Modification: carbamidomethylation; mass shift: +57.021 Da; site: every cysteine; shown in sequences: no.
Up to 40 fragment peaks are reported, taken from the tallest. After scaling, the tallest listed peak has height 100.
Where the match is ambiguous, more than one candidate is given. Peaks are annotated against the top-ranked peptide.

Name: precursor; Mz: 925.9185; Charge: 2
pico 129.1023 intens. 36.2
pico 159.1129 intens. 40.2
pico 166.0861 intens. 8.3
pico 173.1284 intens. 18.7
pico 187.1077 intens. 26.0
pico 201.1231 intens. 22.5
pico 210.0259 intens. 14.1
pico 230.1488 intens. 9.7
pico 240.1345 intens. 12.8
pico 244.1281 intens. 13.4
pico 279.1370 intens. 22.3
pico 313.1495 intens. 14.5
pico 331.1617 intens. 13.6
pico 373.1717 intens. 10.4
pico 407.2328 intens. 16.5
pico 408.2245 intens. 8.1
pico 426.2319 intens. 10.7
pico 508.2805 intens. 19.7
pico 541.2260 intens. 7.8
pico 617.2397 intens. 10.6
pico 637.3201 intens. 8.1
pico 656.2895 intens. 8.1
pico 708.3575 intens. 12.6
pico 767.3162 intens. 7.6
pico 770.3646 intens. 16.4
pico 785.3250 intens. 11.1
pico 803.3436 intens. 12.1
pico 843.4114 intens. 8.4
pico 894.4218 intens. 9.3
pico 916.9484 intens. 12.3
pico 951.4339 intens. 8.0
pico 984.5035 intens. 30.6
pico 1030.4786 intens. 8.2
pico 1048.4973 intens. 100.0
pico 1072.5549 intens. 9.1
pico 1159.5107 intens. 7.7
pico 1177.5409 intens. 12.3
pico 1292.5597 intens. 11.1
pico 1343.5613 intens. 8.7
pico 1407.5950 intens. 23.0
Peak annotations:
  159.1129 a2
  173.1284 int SL-CO
  187.1077 b2
  201.1231 int SL
  230.1488 int TK
  244.1281 b3
  279.1370 y2
  313.1495 b4-H2O
  331.1617 b4
  373.1717 int GSLD
  407.2328 y3
  426.2319 b5-H2O
  508.2805 y4
  541.2260 int PGGEAE
  637.3201 y5
  656.2895 b7-H2O
  708.3575 y6
  785.3250 b8-H2O
  803.3436 b8
  894.4218 y8
  951.4339 y9
  984.5035 y10-CH4SO
  1030.4786 y10-H2O
  1048.4973 y10
  1177.5409 y11
  1292.5597 y12
  1343.5613 b14
  1407.5950 y13
First choice: SVGSLDDEPGGEAETKM[+15.9949]L [almost certain, 99%]
Mods: oxidation on M17
Chemical formula: C75H123N19O33S
Monoisotopic mass: 1849.8251 Da
Error: -1.5 ppm
Explained intensity: 77%
Bonds covered: 14 of 17
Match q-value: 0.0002
Source protein: Elongation factor Ts, mitochondrial (TSFM, P43897)
Protein positions: 267-284

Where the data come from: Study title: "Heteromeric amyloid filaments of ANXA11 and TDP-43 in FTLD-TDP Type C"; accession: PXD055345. The origin of the sample is Homo sapiens. Experimental condition: material: prefrontal cortex, sarkosyl-insoluble filament extract; clinical group: FTLD-TDP type C; extract: sarkosyl-insoluble, chymotrypsin digest; fraction: 1. Proteins were proteolysed with chymotrypsin. Instrument: Q Exactive Plus; fragmentation: HCD.